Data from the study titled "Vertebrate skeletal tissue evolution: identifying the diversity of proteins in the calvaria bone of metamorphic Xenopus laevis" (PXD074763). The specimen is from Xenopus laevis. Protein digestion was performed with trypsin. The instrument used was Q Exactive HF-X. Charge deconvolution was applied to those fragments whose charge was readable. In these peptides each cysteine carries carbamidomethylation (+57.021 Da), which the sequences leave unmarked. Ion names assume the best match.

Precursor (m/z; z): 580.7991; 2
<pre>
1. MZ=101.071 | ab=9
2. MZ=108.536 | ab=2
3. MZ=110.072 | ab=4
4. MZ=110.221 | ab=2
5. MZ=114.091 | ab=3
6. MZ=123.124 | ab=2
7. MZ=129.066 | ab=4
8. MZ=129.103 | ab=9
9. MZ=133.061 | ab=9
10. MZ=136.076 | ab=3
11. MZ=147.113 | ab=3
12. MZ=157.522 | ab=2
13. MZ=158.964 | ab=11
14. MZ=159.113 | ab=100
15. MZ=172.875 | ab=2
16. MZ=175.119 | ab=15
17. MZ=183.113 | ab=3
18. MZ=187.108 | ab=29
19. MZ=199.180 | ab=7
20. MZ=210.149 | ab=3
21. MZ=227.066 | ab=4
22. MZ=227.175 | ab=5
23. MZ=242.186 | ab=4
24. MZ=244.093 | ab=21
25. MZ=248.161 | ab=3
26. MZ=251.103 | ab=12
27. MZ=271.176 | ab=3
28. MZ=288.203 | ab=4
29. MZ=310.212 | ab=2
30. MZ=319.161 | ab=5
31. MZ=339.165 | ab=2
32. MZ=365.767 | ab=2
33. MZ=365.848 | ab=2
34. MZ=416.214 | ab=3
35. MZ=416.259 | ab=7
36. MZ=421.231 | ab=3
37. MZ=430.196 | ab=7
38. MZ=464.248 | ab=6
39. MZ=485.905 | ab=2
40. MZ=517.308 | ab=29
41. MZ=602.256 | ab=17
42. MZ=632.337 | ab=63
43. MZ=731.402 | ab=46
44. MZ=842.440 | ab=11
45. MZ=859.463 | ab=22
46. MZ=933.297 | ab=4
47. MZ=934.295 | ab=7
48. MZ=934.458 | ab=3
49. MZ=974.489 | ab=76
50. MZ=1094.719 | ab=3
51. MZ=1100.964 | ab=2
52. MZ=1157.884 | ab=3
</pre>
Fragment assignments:
ion	m/z
y1	175.119
y2	288.203
y3	416.259
y4	517.308
y5	632.337
y6	731.402
y7	859.463
y8	974.489
b2	187.108
b4	430.196
y2-NH3	271.176
y7-NH3	842.440
y7-H2O++	421.231
a2	159.113
internal DQ	244.093
imm. Q	101.071
Top hit: SVDQVDTQIR - 99%
Chemical formula: C47H81N15O19; Theoretical neutral mass: 1159.5833 Da; Precursor error: +0.3 ppm; Matched intensity: 74%; Cleavages seen: 8 of 9; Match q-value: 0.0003; Observed mass: 1159.584 Da